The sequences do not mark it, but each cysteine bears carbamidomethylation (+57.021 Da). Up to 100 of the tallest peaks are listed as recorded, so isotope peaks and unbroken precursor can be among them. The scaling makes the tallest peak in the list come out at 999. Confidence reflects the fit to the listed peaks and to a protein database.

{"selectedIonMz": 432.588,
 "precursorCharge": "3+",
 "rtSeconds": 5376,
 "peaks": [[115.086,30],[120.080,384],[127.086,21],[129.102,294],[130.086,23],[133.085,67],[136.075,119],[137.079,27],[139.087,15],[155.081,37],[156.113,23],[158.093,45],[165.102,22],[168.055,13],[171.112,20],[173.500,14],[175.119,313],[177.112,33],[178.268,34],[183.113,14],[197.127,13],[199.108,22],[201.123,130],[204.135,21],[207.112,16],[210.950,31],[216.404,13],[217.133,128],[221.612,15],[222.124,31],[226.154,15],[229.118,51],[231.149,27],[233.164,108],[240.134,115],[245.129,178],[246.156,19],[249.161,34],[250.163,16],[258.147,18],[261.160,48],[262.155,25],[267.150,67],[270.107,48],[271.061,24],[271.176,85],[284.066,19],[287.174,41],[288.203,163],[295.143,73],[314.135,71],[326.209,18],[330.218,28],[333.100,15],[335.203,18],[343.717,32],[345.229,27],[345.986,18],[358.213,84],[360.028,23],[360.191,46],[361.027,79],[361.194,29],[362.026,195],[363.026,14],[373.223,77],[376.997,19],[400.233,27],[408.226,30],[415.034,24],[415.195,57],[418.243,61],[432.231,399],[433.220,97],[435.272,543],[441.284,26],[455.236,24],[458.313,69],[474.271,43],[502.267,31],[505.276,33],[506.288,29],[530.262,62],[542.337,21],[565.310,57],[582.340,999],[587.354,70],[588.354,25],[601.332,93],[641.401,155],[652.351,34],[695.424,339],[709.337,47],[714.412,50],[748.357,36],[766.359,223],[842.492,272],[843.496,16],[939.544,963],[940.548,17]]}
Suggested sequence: VEKPFIFFIR (99%)
Mods: none
Chemical formula: C66H98N14O13
Peak labels: 120.080 imm(F), 158.093 y1-NH3, 175.119 y1, 201.123 a2, 217.133 int. PF-CO, 226.154 int. KP, 229.118 b2, 233.164 int. FI-CO, 240.134 int. EK-H2O, 245.129 int. PF, 258.147 int. EK, 261.160 int. FI, 267.150 int. FF-CO, 271.176 y2-NH3, 288.203 y2, 295.143 int. FF, 358.213 int. PFI, 373.223 int. KPF, 408.226 int. FIF, 418.243 y3-NH3, 435.272 y3, 502.267 int. EKPF, 565.310 y4-NH3, 582.340 y4, 601.332 b5, 652.351 int. PFIFF, 695.424 y5, 714.412 b6, 842.492 y6, 843.496 y6 M+1, 939.544 y7, 940.548 y7 M+1

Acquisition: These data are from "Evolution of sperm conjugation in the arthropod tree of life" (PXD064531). Sample conditions: organism: Cuerna striata; material: spermatostyles (pooled from several males); extract: SDS-PAGE gel slice, in-gel tryptic digest; fraction: gel slice 2. The sample was digested using trypsin. MS used: Orbitrap Fusion Lumos.